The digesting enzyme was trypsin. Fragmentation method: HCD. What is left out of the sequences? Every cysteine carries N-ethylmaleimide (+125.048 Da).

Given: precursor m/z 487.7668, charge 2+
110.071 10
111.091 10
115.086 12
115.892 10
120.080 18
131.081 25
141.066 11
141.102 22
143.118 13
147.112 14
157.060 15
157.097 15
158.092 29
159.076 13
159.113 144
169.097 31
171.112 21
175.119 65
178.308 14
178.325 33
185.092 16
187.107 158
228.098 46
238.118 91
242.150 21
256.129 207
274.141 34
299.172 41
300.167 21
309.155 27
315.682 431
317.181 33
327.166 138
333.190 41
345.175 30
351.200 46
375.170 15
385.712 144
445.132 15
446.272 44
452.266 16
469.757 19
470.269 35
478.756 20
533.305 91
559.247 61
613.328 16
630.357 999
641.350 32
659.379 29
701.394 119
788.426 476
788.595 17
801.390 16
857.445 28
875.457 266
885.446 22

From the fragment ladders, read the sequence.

Precursor m/z 487.7668, charge 2+, neutral mass 973.519 Da.

y ions in order from the C-terminus, measured from water plus a proton (19.018):
y1 175.119: +156.101 = R
y3 333.190: +158.071 = possibly A + S, or G + T
y4 446.272: +113.082 = L/I
y5 533.305: +87.033 = S
y6 630.357: +97.052 = P
y7 701.394: +71.037 = A
y8 788.426: +87.032 = S
y9 875.457: +87.031 = S
Last y ion to MH+: 99.07 = V

Beginning at a proton (1.007), read the b ions from the N-terminus:
b2 187.107: +186.100 = possibly S + V
b3 274.141: +87.034 = S
b4 345.175: +71.034 = A

These steps get as far as VSSAPSL{158.071}R, leaving the gaps open. Each L may be isoleucine.

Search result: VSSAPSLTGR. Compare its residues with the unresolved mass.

- TG: calculated 158.069, observed 158.071
The whole peptide comes to 973.519 Da, against 973.519 measured.

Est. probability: 99%
Peak annotations:
m/z 175.119: y1 +R
m/z 333.190: y3 +TG
m/z 446.272: y4 +L
m/z 533.305: y5 +S
m/z 630.357: y6 +P
m/z 315.682: y6++
m/z 701.394: y7 +A
m/z 351.200: y7++
m/z 788.426: y8 +S
m/z 875.457: y9 +S
m/z 187.107: b2 +VS
m/z 274.141: b3 +S
m/z 345.175: b4 +A
m/z 158.092: y1-NH3
m/z 613.328: y6-NH3
m/z 385.712: y8-H2O++
m/z 857.445: y9-H2O
m/z 169.097: b2-H2O
m/z 256.129: b3-H2O
m/z 327.166: b4-H2O
m/z 159.113: a2
m/z 317.181: a4
m/z 131.081: int. SA-CO
m/z 141.066: int. SA-H2O
m/z 157.097: int. PS-CO
m/z 159.076: int. SA
m/z 185.092: int. PS